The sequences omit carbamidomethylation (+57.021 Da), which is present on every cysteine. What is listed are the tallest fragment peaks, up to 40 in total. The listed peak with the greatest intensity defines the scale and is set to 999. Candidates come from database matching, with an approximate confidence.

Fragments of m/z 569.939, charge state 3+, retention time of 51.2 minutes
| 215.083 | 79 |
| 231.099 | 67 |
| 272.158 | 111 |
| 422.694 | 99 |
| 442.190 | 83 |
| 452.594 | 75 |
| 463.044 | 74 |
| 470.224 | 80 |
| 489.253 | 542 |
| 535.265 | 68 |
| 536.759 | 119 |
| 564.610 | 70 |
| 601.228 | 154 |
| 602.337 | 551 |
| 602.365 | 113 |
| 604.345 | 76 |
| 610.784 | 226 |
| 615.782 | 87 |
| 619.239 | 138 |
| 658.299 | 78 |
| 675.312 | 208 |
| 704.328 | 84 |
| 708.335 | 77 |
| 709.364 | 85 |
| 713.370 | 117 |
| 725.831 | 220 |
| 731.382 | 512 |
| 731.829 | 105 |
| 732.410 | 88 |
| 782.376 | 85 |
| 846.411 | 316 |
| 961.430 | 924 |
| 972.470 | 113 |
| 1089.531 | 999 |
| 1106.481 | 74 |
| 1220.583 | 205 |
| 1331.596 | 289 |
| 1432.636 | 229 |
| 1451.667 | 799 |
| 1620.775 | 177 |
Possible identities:
* SGLTEMKDDEIQWR | firm
Molecular formula: C72H114N20O26S
Monoisotopic mass: 1706.7934 Da
Explained intensity: 72%
Bond coverage: 11 of 13
Measured neutral mass: 1706.795 Da
Order not shown by the fragments: Q12-R14
Peaks accounted for: 231.099 (internal TE) | 272.158 (internal GLT) | 422.694 (b8-H2O(2+)) | 470.224 (b5-H2O) | 489.253 (y3) | 536.759 (y8-NH3(2+)) | 602.337 (y4) | 610.784 (y9(2+)) | 675.312 (y10(2+)) | 713.370 (y5-H2O) | 725.831 (y11(2+)) | 731.382 (y5) | 782.376 (y12(2+)) | 846.411 (y6) | 961.430 (y7) | 1089.531 (y8) | 1106.481 (b10) | 1220.583 (y9) | 1331.596 (y10-H2O) | 1432.636 (y11-H2O) | 1620.775 (y13)

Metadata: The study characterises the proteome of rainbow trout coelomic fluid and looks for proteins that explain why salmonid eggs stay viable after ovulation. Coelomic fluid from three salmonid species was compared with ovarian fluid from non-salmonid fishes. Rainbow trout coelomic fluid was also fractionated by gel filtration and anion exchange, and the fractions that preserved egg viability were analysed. The protein sample was treated with trypsin for digestion. The instrument was timsTOF Pro.